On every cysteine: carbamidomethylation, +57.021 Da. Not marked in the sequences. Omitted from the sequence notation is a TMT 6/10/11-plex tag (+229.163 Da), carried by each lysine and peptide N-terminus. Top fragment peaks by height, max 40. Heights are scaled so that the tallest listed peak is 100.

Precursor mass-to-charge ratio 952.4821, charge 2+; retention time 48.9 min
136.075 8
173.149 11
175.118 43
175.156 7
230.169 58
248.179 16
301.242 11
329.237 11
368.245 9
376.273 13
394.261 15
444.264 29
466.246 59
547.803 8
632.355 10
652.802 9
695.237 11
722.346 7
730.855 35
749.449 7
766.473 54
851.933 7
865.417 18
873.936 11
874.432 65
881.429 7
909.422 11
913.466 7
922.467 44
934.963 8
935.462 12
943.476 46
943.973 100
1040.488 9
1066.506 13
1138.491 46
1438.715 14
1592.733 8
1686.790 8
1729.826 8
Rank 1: VDWQENDFSKR + a sodium ion in place of a proton (+21.982 Da) (site open)
Conf.: fairly high
Other contenders: -
Protein match: Acetyl-CoA carboxylase 1 (Acaca, Q5SWU9) | Organism: Mus musculus | Measured neutral mass: 1902.950 Da
Peak labels:
m/z 175.118: y1+
m/z 230.169: whole tag
m/z 301.242: a1+
m/z 329.237: b1+
m/z 444.264: b2+
m/z 722.346: y9-NH3++
m/z 730.855: y9++
m/z 749.449: y4-NH3+
m/z 766.473: y4+
m/z 865.417: b10++
m/z 881.429: a5+
m/z 909.422: b5+
m/z 943.476: prec-H2O++
m/z 943.973: prec-NH3++
m/z 1138.491: b7+

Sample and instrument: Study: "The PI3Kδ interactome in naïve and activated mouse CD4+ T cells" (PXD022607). Species sampled: Mus musculus. The sample: material: CD4+ T cell blasts; extract: streptavidin affinity purification; mixed: p110δ-AviTag vs control pull-down, unstimulated vs TCR-stimulated. The proteins had been digested by trypsin. The spectra come from Q Exactive Plus, and fragmentation was by HCD.